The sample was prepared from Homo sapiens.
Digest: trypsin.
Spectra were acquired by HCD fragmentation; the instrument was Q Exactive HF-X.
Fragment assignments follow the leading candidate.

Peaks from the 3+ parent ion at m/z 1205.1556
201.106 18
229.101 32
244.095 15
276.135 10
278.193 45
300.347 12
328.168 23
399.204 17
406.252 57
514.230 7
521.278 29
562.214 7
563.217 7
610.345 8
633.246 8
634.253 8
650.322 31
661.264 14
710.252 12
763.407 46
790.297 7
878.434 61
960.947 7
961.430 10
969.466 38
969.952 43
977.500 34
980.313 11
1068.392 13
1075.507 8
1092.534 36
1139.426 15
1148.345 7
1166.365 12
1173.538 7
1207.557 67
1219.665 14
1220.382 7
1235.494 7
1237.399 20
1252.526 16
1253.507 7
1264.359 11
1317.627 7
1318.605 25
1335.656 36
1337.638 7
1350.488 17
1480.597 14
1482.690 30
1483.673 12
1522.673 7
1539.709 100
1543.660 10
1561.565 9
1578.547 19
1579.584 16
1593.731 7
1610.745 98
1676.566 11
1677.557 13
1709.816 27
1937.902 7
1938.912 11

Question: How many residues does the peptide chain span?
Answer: Length: 33 residues.

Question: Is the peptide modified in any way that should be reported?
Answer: Yes. Reportable: phosphorylation on S6, phosphorylation on S8 and a heavy SILAC label on R33.

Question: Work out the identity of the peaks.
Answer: 201.106 internal PM-CO | 229.101 internal PM | 244.095 internal QD | 276.135 internal FQ | 278.193 y_2 | 328.168 internal PMV | 399.204 b_4 | 406.252 y_3 | 514.230 b_5 | 521.278 y_4 | 650.322 y_5 | 763.407 y_6 | 878.434 y_7 | 960.947 y_17-NH3 2+ | 969.466 y_17 2+ | 977.500 y_8 | 980.313 b_9-H3PO4 | 1075.507 y_9-NH3 | 1092.534 y_9 | 1166.365 b_11-H3PO4 | 1207.557 y_10 | 1237.399 b_12-H3PO4 | 1264.359 b_11 | 1317.627 y_11-H2O | 1318.605 y_11-NH3 | 1350.488 b_13-H3PO4 | 1482.690 y_12 | 1522.673 y_13-NH3 | 1539.709 y_13 | 1593.731 y_14-NH3 | 1610.745 y_14 | 1676.566 b_16 | 1677.557 b_16 iso1 | 1709.816 y_15 | 1937.902 y_17 | 1938.912 y_17 iso1

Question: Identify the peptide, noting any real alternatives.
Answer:
#1 AAQQDS(+79.97)DS(+79.97)DGEALGGNPMVAGFQDDVDLEDQPR(+6.02)	confident

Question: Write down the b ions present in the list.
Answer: b4, b5, b11 and b16.